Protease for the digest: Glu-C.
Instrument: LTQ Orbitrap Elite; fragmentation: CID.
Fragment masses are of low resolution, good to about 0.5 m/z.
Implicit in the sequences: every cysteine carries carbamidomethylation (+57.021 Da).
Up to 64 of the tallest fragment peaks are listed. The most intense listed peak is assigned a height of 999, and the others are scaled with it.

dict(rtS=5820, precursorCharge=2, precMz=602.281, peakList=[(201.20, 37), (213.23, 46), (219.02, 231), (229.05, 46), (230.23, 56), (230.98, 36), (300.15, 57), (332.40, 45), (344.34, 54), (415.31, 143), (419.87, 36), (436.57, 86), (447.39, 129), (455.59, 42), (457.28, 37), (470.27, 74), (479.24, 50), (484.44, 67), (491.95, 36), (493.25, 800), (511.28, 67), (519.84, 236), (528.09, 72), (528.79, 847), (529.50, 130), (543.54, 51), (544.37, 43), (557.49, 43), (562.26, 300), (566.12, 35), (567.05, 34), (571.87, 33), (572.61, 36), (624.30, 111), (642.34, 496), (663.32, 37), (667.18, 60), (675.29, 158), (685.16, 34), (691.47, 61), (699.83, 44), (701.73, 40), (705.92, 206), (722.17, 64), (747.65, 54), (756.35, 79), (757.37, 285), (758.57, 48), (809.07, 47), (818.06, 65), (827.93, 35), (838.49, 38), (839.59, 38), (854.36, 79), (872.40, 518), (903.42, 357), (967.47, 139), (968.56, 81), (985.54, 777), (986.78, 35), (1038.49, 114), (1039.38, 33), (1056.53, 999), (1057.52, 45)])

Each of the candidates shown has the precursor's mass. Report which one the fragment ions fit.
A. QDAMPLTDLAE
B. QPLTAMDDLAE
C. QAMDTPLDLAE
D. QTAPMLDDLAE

Best fit: D

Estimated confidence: high
Peaks accounted for: 201.20 y2-H2O | 213.23 b2-NH3 | 219.02 y2 | 230.23 b2 | 447.39 y4 | 511.28 b5-H2O | 562.26 y5 | 624.30 b6-H2O | 642.34 b6 | 675.29 y6 | 757.37 b7 | 758.57 b7 isotope | 854.36 b8-H2O | 872.40 b8 | 903.42 y8 | 967.47 b9-H2O | 968.56 b9-H2O isotope | 985.54 b9 | 1038.49 b10-H2O | 1039.38 b10-H2O isotope | 1056.53 b10